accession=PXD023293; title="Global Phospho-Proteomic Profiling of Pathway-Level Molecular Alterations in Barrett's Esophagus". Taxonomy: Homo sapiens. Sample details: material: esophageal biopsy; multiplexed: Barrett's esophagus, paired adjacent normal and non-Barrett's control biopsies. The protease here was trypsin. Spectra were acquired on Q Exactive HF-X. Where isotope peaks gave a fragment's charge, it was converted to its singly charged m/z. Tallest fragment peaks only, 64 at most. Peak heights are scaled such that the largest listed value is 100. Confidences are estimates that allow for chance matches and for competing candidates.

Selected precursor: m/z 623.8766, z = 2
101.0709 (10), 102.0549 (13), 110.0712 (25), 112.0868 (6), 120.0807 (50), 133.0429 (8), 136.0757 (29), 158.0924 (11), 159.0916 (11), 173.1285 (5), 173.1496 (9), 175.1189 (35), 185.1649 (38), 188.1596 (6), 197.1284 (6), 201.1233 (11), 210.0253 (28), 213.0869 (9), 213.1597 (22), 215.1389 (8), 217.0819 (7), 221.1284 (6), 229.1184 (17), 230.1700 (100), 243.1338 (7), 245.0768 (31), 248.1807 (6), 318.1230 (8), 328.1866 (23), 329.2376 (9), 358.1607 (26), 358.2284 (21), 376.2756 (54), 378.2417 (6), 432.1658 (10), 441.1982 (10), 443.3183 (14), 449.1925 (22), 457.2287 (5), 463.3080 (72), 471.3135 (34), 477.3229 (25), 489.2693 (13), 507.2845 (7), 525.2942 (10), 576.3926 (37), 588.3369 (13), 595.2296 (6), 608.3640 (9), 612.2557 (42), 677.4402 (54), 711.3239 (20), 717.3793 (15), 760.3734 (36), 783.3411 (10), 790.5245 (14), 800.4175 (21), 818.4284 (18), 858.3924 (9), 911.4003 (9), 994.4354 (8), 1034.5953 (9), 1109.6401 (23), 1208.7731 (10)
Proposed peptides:
  VLDELTLSK[+229.1629] (confidence 99%)
Modified residues: a TMT 6/10/11-plex tag on K9
Formula: C53[13C]4H100N11[15N]O18
Monoisotopic mass: 1245.7383 Da
Precursor error: +0.3 ppm
Bonds covered: 7 of 8
Species: Homo sapiens
Neutral mass: 1245.739 Da
Order taken from the database: V1-L2
Fragment ions:
230.1700,tag ion
463.3080,y2+
677.4402,y4+
376.2756,y1+
185.1649,a2+
576.3926,y3+
358.1607,internal LDE
328.1866,b3+
213.1597,b2+
790.5245,y5+
102.0549,immonium E
1034.5953,y7+
457.2287,b4+